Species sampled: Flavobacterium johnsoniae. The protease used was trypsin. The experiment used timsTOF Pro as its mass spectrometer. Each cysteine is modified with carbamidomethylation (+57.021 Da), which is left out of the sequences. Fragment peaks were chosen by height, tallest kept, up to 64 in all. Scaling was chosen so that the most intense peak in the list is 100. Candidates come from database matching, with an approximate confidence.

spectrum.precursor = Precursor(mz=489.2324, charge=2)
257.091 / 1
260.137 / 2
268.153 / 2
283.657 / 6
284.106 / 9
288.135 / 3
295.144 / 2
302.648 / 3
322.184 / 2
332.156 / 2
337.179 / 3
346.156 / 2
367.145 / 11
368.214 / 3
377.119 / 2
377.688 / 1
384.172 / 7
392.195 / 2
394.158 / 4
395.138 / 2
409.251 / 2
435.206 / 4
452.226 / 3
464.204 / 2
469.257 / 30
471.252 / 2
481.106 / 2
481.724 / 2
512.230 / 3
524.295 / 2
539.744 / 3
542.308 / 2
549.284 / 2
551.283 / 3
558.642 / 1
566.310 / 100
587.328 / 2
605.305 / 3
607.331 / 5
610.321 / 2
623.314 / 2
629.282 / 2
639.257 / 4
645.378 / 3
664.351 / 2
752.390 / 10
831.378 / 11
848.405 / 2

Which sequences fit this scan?
(pyro)-QNWPFFR (0.99)

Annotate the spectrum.
y4 2+ 283.657; int(FF) 295.144; a3 384.172; int(PFF) 392.195; b3-NH3 395.138; y3-NH3 452.226; y3 469.257; y4-NH3 549.284; y4 566.310; b5-NH3 639.257; y5 752.390

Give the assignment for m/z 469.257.
The ion y3 gives the peak at m/z 469.257; it corresponds to the last 3 residues (FFR), charge 1+.